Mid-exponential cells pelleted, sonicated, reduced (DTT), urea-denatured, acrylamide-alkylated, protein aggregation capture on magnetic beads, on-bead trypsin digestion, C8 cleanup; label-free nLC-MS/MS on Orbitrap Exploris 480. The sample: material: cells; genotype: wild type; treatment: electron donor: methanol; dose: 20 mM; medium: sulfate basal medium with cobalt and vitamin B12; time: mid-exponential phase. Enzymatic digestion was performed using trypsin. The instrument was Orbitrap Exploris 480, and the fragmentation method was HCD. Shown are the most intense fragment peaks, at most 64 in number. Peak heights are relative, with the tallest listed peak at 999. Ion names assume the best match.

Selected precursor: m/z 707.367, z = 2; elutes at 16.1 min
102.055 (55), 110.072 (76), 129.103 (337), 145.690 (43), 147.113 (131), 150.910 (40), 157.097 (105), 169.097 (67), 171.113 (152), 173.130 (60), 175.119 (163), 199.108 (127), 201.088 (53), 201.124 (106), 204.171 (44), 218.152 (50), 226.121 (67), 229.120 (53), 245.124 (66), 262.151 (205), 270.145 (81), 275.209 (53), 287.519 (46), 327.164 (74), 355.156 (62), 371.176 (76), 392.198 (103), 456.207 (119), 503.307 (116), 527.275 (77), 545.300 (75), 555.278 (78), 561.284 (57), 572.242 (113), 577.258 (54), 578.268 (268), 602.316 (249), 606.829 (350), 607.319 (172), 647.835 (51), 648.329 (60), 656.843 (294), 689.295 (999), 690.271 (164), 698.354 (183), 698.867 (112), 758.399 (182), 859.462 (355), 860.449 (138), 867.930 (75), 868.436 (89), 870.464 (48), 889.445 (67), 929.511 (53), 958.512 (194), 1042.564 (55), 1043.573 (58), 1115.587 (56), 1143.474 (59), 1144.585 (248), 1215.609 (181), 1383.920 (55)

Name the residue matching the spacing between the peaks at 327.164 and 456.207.
The two peaks differ by 129.043; this matches glutamate (E), residue mass 129.043.

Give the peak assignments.
147.113 [y1 +K] | 218.152 [y2 +A] | 545.300 [y5 +PET] | 602.316 [y6 +G] | 758.399 [y8 +GV] | 859.462 [y9 +T] | 958.512 [y10 +V] | 1144.585 [y12 +GE] | 1215.609 [y13 +A] | 656.843 [y14++ +P] | 199.108 [b2 +TP] | 270.145 [b3 +A] | 327.164 [b4 +G] | 456.207 [b5 +E] | 555.278 [b6 +V] | 129.103 [y1-H2O] | 201.124 [y2-NH3] | 527.275 [y5-H2O] | 647.835 [y14-H2O++] | 648.329 [y14-NH3++] | 171.113 [a2] | 698.354 [precursor-H2O++] | 226.121 [int PAG] | 102.055 [immonium E]

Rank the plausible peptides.
TPAGEVTGVGPETAK
Estimated confidence: confident, 99%

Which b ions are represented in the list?
b2, b3, b4, b5 and b6.